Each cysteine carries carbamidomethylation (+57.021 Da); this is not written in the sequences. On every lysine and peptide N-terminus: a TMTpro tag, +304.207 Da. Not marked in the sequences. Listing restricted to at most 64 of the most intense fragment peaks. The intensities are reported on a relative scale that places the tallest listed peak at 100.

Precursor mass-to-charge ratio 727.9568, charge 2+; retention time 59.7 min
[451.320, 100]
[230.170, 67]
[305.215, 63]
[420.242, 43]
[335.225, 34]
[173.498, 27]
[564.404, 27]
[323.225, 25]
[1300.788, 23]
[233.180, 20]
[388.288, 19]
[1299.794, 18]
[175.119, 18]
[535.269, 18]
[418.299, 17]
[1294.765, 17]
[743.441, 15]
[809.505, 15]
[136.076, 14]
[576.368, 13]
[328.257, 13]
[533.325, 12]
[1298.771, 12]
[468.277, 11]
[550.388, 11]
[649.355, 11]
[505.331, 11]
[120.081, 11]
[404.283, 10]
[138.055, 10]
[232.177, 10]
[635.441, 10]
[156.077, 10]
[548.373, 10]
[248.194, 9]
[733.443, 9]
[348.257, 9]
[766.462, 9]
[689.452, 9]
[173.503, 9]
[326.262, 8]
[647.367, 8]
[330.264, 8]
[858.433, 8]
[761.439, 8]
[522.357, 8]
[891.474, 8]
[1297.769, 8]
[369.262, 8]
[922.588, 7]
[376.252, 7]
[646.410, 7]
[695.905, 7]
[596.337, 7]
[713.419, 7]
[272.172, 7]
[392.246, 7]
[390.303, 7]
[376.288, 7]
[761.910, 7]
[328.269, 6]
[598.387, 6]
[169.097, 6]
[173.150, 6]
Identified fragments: 451.320: y1, 564.404: y2, 809.505: y5, 922.588: y6, 420.242: b1, 533.325: b2, 646.410: b3, 733.443: b4, 392.246: a1, 505.331: a2, 305.215: whole tag
Possible identities:
- DLISTGIK - good, 95%
Mass error: -0.7 ppm | Share of listed intensity explained: 31% | Bond coverage: 6 of 7 | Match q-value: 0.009 | Species: Rattus norvegicus | Measured neutral mass: 1453.899 Da

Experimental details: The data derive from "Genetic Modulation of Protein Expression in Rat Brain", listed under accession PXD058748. The biological material was derived from Rattus norvegicus. Conditions of this sample: material: whole brain. Protease used: trypsin. The instrument was Orbitrap Fusion, and the fragmentation method was HCD.